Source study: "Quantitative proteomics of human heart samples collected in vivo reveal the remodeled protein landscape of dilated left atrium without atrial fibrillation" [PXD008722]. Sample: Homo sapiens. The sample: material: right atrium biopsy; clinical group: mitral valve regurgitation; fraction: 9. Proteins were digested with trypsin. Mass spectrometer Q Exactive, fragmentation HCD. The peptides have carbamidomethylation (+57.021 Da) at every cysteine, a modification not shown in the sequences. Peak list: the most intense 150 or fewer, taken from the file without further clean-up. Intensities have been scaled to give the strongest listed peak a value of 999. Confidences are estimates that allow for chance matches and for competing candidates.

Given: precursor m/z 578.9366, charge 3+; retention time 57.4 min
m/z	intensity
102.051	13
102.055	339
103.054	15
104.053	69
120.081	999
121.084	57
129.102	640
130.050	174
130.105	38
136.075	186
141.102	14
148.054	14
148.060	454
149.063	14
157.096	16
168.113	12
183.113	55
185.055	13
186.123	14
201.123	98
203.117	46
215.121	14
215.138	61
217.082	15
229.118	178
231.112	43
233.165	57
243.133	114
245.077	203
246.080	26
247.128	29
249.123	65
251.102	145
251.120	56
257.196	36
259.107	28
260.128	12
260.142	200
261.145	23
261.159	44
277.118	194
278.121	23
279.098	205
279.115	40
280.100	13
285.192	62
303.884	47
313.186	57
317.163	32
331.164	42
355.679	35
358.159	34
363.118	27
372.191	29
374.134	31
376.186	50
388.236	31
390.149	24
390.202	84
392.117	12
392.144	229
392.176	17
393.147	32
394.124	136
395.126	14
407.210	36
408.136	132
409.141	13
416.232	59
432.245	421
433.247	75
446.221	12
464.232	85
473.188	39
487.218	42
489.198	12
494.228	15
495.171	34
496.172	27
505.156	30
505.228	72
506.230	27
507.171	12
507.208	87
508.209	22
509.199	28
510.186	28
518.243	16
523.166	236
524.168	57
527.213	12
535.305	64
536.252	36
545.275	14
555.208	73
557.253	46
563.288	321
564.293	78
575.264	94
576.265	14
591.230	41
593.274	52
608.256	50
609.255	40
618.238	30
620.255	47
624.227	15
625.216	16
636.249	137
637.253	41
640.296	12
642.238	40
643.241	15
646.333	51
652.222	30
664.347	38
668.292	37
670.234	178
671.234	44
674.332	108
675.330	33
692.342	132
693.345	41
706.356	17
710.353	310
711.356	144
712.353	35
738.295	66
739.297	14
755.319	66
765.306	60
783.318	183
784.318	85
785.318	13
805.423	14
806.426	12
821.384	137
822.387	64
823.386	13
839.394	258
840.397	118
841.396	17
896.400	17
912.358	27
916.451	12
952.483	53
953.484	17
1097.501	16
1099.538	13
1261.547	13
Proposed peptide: IDYDEFLEFMKGVE (99%)
Mods: none
Chemical formula: C80H115N15O26S
Monoisotopic mass: 1733.7858 Da
Cleavages seen: 10 of 13
From protein: Troponin C, slow skeletal and cardiac muscles (TNNC1, P63316)
Location: 148-161
Species: Homo sapiens
Interpreted peaks:
  148.060 y1
  247.128 y2
  432.245 y4
  563.288 y5
  710.353 y6
  355.679 y6++
  839.394 y7
  952.483 y8
  1099.538 y9
  229.118 b2
  507.208 b4
  636.249 b5
  783.318 b6
  896.400 b7
  130.050 y1-H2O
  545.275 y5-H2O
  692.342 y6-H2O
  821.384 y7-H2O
  489.198 b4-H2O
  618.238 b5-H2O
  765.306 b6-H2O
  201.123 a2
  608.256 a5
  755.319 a6
  129.102 internal GV-CO
  157.096 internal GV
  186.123 internal KG
  215.138 internal LE-CO
  217.082 internal DE-CO
  233.165 internal FL-CO
  243.133 internal LE
  245.077 internal DE
  249.123 internal EF-CO
  251.102 internal DY-CO
  251.120 internal FM-CO
  259.107 internal EF-H2O
  260.142 internal MK
  261.159 internal FL
  277.118 internal EF
  279.098 internal DY
  279.115 internal FM
  285.192 internal KGV
  317.163 internal MKG
  372.191 internal EFL-H2O
  374.134 internal DEF-H2O
  390.202 internal EFL
  392.144 internal DEF
  394.124 internal DYD
  407.210 internal FMK
  408.136 internal YDE
  416.232 internal MKGV
  464.232 internal FMKG
  505.228 internal DEFL
  523.166 internal DYDE
  536.252 internal EFMK
  555.208 internal YDEF
  102.055 immonium E
  104.053 immonium M
  120.081 immonium F
  136.075 immonium Y
  121.084 immonium F isotope
  130.105 internal GV-CO isotope
  149.063 y1 isotope
  246.080 internal DE isotope
  261.145 internal MK isotope
  278.121 internal EF isotope
  280.100 internal DY isotope
  393.147 internal DEF isotope
  395.126 internal DYD isotope
  409.141 internal YDE isotope
  433.247 y4 isotope
  506.230 internal DEFL isotope
  508.209 b4 isotope
  524.168 internal DYDE isotope
  564.293 y5 isotope
  609.255 a5 isotope
  637.253 b5 isotope
  693.345 y6-H2O isotope
  711.356 y6 isotope
  712.353 y6 2nd isotope
  784.318 b6 isotope
  785.318 b6 2nd isotope
  822.387 y7-H2O isotope
  823.386 y7-H2O 2nd isotope
  840.397 y7 isotope
  841.396 y7 2nd isotope
  953.484 y8 isotope